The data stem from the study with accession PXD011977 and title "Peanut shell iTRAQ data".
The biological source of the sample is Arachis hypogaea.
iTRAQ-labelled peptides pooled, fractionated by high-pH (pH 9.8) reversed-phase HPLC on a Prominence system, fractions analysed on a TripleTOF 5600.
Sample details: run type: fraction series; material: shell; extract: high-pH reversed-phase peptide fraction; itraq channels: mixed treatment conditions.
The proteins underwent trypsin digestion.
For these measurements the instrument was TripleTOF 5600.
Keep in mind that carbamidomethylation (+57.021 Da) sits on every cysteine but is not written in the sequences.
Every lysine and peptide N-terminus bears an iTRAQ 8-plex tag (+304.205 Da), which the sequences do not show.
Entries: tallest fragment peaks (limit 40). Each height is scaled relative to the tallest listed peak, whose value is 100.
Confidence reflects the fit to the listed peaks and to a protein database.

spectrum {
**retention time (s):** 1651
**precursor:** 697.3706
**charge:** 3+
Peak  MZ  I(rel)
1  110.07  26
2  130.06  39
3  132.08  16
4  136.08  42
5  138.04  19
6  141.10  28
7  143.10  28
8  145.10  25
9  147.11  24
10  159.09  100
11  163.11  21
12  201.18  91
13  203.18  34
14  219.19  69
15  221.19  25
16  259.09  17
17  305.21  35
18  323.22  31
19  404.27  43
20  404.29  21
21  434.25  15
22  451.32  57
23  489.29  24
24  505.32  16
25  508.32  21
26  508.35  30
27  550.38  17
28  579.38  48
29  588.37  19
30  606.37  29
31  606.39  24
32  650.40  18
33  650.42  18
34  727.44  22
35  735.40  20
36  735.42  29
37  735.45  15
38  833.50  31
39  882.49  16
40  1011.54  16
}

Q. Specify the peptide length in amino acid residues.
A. Length: 13 residues.

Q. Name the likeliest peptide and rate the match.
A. VTTEFEENWAAGK 0.99

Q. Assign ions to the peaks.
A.
451.32 y1
579.38 y3
650.42 y4
505.32 b2
606.37 b3
735.42 b4
882.49 b5
1011.54 b6
588.37 b3-H2O
159.09 imm(W)

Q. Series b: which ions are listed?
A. b2, b3, b4, b5 and b6.

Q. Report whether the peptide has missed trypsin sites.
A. Count: 0.